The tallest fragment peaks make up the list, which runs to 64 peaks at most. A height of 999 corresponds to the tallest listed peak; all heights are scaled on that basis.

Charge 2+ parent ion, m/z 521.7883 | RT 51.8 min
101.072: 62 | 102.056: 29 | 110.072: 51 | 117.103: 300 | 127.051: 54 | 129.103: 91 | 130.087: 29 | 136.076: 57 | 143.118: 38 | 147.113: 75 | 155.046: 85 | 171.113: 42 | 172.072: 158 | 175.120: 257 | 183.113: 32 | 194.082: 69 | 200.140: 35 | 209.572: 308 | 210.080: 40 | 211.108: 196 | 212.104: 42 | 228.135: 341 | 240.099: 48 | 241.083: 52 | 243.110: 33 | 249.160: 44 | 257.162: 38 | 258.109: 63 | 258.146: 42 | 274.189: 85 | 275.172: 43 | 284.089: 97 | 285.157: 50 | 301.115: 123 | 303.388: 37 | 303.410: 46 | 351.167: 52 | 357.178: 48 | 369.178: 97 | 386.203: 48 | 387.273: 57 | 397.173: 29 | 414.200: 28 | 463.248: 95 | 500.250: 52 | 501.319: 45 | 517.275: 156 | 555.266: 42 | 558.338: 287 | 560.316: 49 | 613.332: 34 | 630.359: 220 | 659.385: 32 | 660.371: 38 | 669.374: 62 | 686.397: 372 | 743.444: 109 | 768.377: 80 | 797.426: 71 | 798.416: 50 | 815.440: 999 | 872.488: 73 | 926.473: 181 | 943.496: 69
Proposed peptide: VQEQGNLVR
Certainty: high
Modifications: none | Calculated mass: 1041.5567 Da | Precursor mass error: +5.1 ppm | Intensity explained: 53% | Backbone bonds with an ion: 8 of 8 | Source protein: Glycine--tRNA ligase (GlyRS, Q9VUK8) | Taxon: Drosophila melanogaster | Precursor neutral mass: 1041.562 Da | Order taken from the database: none
Matched peaks:
101.072: 62 "imm(Q)" | 102.056: 29 "imm(E)" | 110.072: 51 "unknown" | 117.103: 300 "unknown" | 127.051: 54 "unknown" | 129.103: 91 "unknown" | 130.087: 29 "unknown" | 136.076: 57 "unknown" | 143.118: 38 "unknown" | 147.113: 75 "unknown" | 155.046: 85 "unknown" | 171.113: 42 "unknown" | 172.072: 158 "unknown" | 175.120: 257 "y1" | 183.113: 32 "unknown" | 194.082: 69 "unknown" | 200.140: 35 "a2" | 209.572: 308 "unknown" | 210.080: 40 "unknown" | 211.108: 196 "b2-NH3" | 212.104: 42 "unknown" | 228.135: 341 "b2" | 240.099: 48 "int QE-H2O" | 241.083: 52 "unknown" | 243.110: 33 "unknown" | 249.160: 44 "unknown" | 257.162: 38 "y2-NH3" | 258.109: 63 "int QE" | 258.146: 42 "unknown" | 274.189: 85 "y2" | 275.172: 43 "unknown" | 284.089: 97 "unknown" | 285.157: 50 "int GNL" | 301.115: 123 "unknown" | 303.388: 37 "unknown" | 303.410: 46 "unknown" | 351.167: 52 "unknown" | 357.178: 48 "b3" | 369.178: 97 "unknown" | 386.203: 48 "unknown" | 387.273: 57 "y3" | 397.173: 29 "unknown" | 414.200: 28 "unknown" | 463.248: 95 "y8-H2O++" | 500.250: 52 "unknown" | 501.319: 45 "y4" | 517.275: 156 "unknown" | 555.266: 42 "unknown" | 558.338: 287 "y5" | 560.316: 49 "unknown" | 613.332: 34 "unknown" | 630.359: 220 "unknown" | 659.385: 32 "unknown" | 660.371: 38 "unknown" | 669.374: 62 "y6-NH3" | 686.397: 372 "y6" | 743.444: 109 "unknown" | 768.377: 80 "unknown" | 797.426: 71 "y7-H2O" | 798.416: 50 "y7-NH3" | 815.440: 999 "y7" | 872.488: 73 "unknown" | 926.473: 181 "y8-NH3" | 943.496: 69 "y8"
Likely interfering peptide: GNELINQQK, charge 2, m/z 522.28; its peaks: y1 147.11, b2 172.07, y2 275.17, b3 301.12, b4 414.20, y4 517.28, y5 630.36, y6 743.44, y7 872.49

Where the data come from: Organism: Drosophila melanogaster. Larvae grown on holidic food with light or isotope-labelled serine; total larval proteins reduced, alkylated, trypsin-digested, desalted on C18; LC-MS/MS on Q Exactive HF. The proteins underwent trypsin digestion. Spectra were acquired by HCD fragmentation.